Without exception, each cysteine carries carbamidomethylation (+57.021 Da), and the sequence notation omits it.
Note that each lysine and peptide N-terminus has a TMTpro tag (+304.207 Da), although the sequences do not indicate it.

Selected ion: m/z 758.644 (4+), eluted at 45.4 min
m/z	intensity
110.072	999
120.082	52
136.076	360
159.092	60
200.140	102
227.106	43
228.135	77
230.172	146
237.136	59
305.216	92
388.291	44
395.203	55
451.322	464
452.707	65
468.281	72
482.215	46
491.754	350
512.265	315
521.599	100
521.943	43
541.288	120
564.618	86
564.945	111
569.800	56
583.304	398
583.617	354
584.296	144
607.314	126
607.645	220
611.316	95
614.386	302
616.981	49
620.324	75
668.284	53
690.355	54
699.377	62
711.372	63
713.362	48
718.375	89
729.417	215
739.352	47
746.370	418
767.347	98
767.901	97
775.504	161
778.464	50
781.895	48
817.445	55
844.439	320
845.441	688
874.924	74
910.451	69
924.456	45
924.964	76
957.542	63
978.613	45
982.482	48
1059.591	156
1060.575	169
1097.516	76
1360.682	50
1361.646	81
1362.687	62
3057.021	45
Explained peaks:
- 110.072: imm. H
- 845.441: b4
- 451.322: y1
- 746.370: b3
- 583.304: b2
- 136.076: imm. Y
- 583.617: b12^3
- 491.754: b5^2
- 844.439: y4
- 614.386: y2
- 729.417: y3
- 541.288: b6^2
- 200.140: internal-LN-CO
- 521.599: b10^3
- 611.316: b8-H2O^2
- 305.216: tag ion
- 718.375: a3
- 564.618: b11^3
- 228.135: internal-LN
- 924.964: b13^2 13C
- 620.324: b8^2
- 874.924: b12^2
- 468.281: b1
- 159.092: imm. W
- 237.136: internal-VH
- 569.800: b7^2
- 817.445: a4
- 395.203: internal-HVGT
- 713.362: b9^2
- 781.895: b10^2
- 482.215: internal-GTWH
- 924.456: b13^2
Matches:
- YDYVHVGTWHEGVLNIDDYK (confidence 99%)
PTMs: only the fixed ones
Formula: C128[13C]14H205N29[15N]4O40
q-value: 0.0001
Species: Mus musculus
Precursor neutral mass: 3030.547 Da
Order taken from the database: L14-I16

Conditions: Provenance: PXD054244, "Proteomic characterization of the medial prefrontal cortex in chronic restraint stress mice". The sample was prepared from Mus musculus. Sample conditions: material: medial prefrontal cortex. Digestion was done with trypsin. Acquired on Orbitrap Fusion Lumos.